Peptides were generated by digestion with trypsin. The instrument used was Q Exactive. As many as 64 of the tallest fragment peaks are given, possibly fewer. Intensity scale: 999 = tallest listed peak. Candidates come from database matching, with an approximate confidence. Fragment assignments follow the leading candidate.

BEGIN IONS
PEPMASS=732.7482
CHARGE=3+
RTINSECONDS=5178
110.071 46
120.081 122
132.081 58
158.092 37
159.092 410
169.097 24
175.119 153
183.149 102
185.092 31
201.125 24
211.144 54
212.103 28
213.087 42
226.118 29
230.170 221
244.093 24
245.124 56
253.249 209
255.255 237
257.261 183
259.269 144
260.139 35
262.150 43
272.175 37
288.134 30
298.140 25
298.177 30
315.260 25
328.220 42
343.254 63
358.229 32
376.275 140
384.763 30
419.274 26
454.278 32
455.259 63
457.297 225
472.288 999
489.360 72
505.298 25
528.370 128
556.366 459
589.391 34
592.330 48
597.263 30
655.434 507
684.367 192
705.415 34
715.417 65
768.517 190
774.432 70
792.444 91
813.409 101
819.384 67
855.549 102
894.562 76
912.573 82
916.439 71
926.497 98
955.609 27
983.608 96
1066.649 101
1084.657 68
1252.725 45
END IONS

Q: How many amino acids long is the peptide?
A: It has 18 residues.

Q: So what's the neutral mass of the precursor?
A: That works out to 2195.223 Da: (m/z − 1.00728) × 3.

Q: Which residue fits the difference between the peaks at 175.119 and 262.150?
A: Subtraction gives 87.031, which matches the residue mass of serine (S) (87.032).

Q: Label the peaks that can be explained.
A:
158.09	y(1)-NH3+
159.09	Imm-W
175.12	y(1)+
183.15	internal PI-CO
185.09	internal PD-CO
201.13	internal LS
211.14	internal PI
213.09	internal PD
230.17	whole tag
245.12	y(2)-NH3+
260.14	internal TW-CO
262.15	y(2)+
288.13	internal TW
298.18	internal PIS
315.26	a(1)+
343.25	b(1)+
454.28	y(4)-H2O+
455.26	y(4)-NH3+
457.30	b(2)+
472.29	y(4)+
528.37	a(3)+
556.37	b(3)+
655.43	b(4)+
684.37	y(6)+
768.52	b(5)+
813.41	y(7)+
855.55	b(6)+
894.56	b(7)-H2O+
912.57	b(7)+
926.50	y(8)+
955.61	a(8)+
983.61	b(8)+
1066.65	b(9)-H2O+
1084.66	b(9)+
1252.73	b(10)-H2O+

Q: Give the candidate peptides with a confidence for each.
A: (+229.16)-LNVVLSGATWLEPDPISR (prob. 0.99)